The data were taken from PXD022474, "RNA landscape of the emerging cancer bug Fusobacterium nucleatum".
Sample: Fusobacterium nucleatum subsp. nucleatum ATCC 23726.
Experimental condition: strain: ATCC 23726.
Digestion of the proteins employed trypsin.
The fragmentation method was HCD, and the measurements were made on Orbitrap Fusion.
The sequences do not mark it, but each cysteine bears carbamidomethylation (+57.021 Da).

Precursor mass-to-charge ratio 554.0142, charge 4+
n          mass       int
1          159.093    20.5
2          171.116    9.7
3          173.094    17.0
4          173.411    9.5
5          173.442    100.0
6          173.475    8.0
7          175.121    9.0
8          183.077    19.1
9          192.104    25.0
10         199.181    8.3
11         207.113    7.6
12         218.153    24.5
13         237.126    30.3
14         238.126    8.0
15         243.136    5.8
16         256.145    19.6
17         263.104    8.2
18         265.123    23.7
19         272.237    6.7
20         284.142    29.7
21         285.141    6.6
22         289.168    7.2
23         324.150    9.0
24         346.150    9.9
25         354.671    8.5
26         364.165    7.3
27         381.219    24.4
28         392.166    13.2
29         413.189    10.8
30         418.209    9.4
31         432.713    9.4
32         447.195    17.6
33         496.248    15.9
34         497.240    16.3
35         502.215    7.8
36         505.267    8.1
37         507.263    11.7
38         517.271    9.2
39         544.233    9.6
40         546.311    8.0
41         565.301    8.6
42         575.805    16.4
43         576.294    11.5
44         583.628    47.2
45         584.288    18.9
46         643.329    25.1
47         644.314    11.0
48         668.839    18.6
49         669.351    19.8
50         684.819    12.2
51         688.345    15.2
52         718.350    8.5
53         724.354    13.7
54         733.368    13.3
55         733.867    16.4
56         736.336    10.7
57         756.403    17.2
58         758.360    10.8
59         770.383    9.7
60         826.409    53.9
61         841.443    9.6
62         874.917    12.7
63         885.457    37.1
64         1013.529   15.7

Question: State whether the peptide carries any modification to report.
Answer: No reportable modification.

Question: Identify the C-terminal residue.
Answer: That is lysine (K).

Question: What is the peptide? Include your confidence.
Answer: EAYTPWEWHKEIFDYAK 99%

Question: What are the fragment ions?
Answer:
- y2, 218.153
- y3, 381.219
- y4, 496.248
- y6, 756.403
- y7, 885.457
- y8, 1013.529
- y9^2, 575.805
- y10^2, 668.839
- y11^2, 733.368
- y12^2, 826.409
- y13^3, 583.628
- y11-18^2, 724.354
- b2-18, 183.077
- b4-18, 447.195
- a2, 173.094
- internal-PWE, 413.189
- internal-WEW, 502.215
- immonium W, 159.093
- y11^2 iso1, 733.867

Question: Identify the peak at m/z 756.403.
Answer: The peak at m/z 756.403 is y6: the last 6 residues (IFDYAK), charge 1+.

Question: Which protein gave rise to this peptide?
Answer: Pseudaminic acid synthase (pseI, D5RFF8), residues 241 to 257.

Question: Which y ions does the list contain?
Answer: y2, y3, y4, y6, y7, y8, y9, y10, y11, y12 and y13.